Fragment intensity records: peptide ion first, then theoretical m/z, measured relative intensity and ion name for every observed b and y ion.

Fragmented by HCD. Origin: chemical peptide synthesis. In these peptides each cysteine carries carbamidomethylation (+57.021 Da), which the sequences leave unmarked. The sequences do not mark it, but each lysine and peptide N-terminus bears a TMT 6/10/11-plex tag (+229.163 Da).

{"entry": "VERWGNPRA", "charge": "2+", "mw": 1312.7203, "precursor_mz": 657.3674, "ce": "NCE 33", "masses": [329.24, 343.21, 428.73, 458.28, 486.27, 612.84, 614.38, 700.35, 856.45, 971.53], "heights": [20, 70, 120, 120, 30, 999, 80, 70, 70, 70], "label": ["b1", "y3", "y7(2+)", "b2", "b6(2+)", "b8(2+)", "b3", "y6", "y7", "b6"]}

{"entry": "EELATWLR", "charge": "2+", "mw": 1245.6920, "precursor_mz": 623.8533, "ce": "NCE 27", "masses": [175.12, 288.20, 359.21, 474.28, 488.26, 575.33, 601.34, 646.37, 672.38, 759.45, 773.42, 888.49, 959.50, 1072.59], "heights": [999, 50, 240, 60, 270, 70, 220, 110, 220, 200, 410, 160, 270, 320], "label": ["y1", "y2", "b1", "y3", "b2", "y4", "b3", "y5", "b4", "y6", "b5", "y7", "b6", "b7"]}

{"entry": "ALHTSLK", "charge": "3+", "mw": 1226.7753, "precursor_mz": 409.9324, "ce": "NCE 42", "masses": [276.18, 301.21, 326.70, 376.28, 414.29, 489.36, 551.35, 576.39, 677.44], "heights": [160, 999, 60, 460, 929, 160, 50, 130, 40], "label": ["b3(2+)", "b1", "b4(2+)", "y1", "b2", "y2", "b3", "y3", "y4"]}

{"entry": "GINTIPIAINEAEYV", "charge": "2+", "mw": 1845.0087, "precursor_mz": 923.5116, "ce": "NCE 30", "masses": [118.09, 281.15, 400.28, 514.32, 615.37, 728.45, 938.59, 1009.62, 1118.57, 1122.71, 1236.75, 1365.79, 1436.83, 1565.87], "heights": [20, 100, 20, 20, 190, 999, 180, 220, 30, 170, 60, 30, 20, 20], "label": ["y1", "y2", "b2", "b3", "b4", "b5", "b7", "b8", "y10", "b9", "b10", "b11", "b12", "b13"]}

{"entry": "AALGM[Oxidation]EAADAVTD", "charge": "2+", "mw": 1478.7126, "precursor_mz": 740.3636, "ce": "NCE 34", "masses": [134.04, 235.09, 301.21, 334.16, 372.24, 485.33, 542.35, 689.39, 818.43, 889.47, 960.50, 1075.53, 1146.57, 1245.63], "heights": [71, 892, 143, 71, 250, 571, 678, 892, 999, 428, 250, 571, 642, 143], "label": ["y1", "y2", "b1", "y3", "b2", "b3", "b4", "b5", "b6", "b7", "b8", "b9", "b10", "b11"]}